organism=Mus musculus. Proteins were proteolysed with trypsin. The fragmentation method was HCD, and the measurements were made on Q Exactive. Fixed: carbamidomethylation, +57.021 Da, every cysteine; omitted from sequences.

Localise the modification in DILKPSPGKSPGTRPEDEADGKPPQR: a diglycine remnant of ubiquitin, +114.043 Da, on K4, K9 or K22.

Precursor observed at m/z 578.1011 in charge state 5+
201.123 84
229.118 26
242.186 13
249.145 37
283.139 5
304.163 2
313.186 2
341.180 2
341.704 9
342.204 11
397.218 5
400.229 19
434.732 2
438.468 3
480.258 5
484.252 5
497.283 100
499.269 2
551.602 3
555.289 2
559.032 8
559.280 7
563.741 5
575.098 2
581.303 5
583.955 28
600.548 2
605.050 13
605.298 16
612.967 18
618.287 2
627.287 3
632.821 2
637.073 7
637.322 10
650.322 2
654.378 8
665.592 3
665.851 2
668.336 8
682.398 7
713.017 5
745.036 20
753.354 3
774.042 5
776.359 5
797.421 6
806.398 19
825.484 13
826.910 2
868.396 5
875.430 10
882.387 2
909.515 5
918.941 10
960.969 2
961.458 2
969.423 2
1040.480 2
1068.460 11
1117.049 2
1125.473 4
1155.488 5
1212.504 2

Localization to K9 is in line with b6 at 654.378, y20³⁺ at 745.036 and y22³⁺ at 806.398; localization to K4 is not. y16³⁺ at 583.955, y17³⁺ at 612.967 and y17²⁺ at 918.941 can be matched with the modification on K9, but not with it on K22. site: K9 | peptide: DILKPSPGK[GG]SPGTRPEDEADGKPPQR.

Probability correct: 95%
Ions assigned: a2 at 201.123, b2 at 229.118, internal LK at 242.186, y4²⁺ at 249.145, internal KPS at 313.186, y6²⁺ at 341.704, b3 at 342.204, internal PGK[GG] at 397.218, y3 at 400.229, y8²⁺ at 434.732, y4-NH3 at 480.258, internal SPGK[GG] at 484.252, y4 at 497.283, y15³⁺ at 551.602, internal PSPGK[GG] at 581.303, y16³⁺ at 583.955, y17³⁺ at 612.967, b6 at 654.378, internal PSPGK[GG]S at 668.336, y6 at 682.398, y20³⁺ at 745.036, y21³⁺ at 774.042, y7 at 797.421, y22³⁺ at 806.398, y15²⁺ at 826.910, y16²⁺ at 875.430, y17²⁺ at 918.941, y20²⁺ at 1117.049